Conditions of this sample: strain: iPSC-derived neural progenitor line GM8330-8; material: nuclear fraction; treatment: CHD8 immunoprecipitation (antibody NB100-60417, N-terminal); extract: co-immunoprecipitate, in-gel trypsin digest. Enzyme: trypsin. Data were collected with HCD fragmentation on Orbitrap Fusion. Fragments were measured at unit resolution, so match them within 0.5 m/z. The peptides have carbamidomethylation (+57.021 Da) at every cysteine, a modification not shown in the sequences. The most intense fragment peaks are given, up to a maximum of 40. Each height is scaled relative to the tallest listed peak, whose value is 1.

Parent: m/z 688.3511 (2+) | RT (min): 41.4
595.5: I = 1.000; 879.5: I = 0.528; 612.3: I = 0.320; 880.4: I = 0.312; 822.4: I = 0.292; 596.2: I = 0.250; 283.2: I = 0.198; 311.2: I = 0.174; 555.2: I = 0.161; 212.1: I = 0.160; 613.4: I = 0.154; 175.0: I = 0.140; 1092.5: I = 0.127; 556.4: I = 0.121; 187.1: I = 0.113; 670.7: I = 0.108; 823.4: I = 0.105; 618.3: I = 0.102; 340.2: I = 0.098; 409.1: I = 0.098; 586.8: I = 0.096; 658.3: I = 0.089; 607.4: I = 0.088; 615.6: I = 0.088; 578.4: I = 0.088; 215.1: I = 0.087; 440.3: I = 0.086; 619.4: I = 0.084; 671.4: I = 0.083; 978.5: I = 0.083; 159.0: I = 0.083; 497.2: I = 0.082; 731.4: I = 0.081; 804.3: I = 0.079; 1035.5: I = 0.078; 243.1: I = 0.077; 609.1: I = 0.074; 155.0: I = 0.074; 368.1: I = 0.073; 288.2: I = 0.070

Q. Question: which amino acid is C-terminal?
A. Arginine (R)

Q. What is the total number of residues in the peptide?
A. The peptide has 15 residues.

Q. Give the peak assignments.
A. {"y1 +R": 175.0, "y5": 555.2, "y6 +G": 612.3, "y8 +PI": 822.4, "y9 +G": 879.5, "y10 +V": 978.5, "y11 +G": 1035.5, "y12 +G": 1092.5, "y13^2 +P": 595.5, "b2 +GE": 187.1, "b6": 497.2, "a2": 159.0, "y9^2 or y4-H2O": 440.3, "y6 isotope": 613.4, "y8 isotope": 823.4, "y9 isotope": 880.4}

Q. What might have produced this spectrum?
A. {"GEPGGVGPIGPPGER": "almost certain"}

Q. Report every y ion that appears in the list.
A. y1, y5, y6, y8, y9, y10, y11, y12 and y13.

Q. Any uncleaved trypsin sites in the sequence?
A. Missed sites: 0.

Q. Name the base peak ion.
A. m/z 595.5 is due to y13^2, that is, the last 13 residues (PGGVGPIGPPGER), charge 2+.